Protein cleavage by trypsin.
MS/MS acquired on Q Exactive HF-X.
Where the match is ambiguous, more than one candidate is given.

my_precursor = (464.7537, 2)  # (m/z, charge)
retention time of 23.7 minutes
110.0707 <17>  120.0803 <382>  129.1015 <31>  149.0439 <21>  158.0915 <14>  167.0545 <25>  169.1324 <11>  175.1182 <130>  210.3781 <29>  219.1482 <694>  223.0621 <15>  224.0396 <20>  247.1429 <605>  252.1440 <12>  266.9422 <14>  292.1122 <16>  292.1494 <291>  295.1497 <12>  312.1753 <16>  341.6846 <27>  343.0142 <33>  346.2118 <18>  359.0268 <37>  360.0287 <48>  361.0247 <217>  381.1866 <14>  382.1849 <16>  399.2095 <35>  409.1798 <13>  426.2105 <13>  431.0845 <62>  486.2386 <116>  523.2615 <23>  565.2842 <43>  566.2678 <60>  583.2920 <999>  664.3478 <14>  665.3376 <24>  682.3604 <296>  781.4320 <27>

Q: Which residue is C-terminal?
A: Arginine (R)

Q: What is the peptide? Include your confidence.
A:
  FVVPSSHR 99%

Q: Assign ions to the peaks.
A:
ion	m/z
immonium H	110.0707
immonium F	120.0803
y1-NH3	158.0915
y1	175.1182
a2	219.1482
b2	247.1429
y5 2+	292.1494
y2-NH3	295.1497
y2	312.1753
y6 2+	341.6846
b3	346.2118
y3-NH3	382.1849
y3	399.2095
internal PSSH	409.1798
y4	486.2386
y5-H2O	565.2842
y5-NH3	566.2678
y5	583.2920
y6-H2O	664.3478
y6-NH3	665.3376
y6	682.3604
y7	781.4320

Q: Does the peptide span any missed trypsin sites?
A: No.

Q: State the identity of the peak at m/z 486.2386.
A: Ion y4 is the peak at m/z 486.2386: the last 4 residues (SSHR), charge 1+.